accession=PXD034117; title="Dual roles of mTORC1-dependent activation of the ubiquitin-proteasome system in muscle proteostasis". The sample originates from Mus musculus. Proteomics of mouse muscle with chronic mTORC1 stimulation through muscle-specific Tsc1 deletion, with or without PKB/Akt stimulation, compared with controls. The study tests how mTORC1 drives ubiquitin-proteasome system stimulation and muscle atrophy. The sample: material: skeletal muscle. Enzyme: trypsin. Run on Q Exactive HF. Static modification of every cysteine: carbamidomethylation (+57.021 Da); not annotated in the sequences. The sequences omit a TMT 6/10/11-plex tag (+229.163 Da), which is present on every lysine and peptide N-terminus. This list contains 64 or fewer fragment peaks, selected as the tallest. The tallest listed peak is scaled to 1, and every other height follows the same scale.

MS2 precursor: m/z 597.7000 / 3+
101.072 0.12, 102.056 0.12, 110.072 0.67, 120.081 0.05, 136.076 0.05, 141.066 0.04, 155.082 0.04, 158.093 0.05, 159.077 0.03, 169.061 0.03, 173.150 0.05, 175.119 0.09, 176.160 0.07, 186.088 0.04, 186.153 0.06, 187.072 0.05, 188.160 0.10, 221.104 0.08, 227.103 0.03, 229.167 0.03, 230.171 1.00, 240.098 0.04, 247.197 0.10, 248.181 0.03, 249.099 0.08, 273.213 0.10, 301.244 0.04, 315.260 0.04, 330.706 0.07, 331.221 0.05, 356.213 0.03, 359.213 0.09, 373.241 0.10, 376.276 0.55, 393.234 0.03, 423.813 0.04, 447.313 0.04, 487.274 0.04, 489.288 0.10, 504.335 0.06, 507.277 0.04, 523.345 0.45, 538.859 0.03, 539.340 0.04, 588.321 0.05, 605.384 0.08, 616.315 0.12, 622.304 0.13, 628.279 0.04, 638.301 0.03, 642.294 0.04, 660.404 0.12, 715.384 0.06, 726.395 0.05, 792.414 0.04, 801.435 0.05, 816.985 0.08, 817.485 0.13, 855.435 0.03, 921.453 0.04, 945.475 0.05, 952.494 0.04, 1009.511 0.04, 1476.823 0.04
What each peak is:
376.276	y1 +K
423.813	y3^2 +LK
538.859	y5^2 +TE
359.213	b1 +E
487.274	b2 +Q
616.315	b3 +E
715.384	b4 +V
945.475	b6 +TE
331.221	a1
588.321	a3
101.072	imm Q
102.056	imm E
230.171	whole tag
Peptide: EQEVTELKK
How sure: 0.99
Alternative assignments: -
Modified residues: only the fixed ones
Backbone bonds with an ion: 6 of 8
Organism: Mus musculus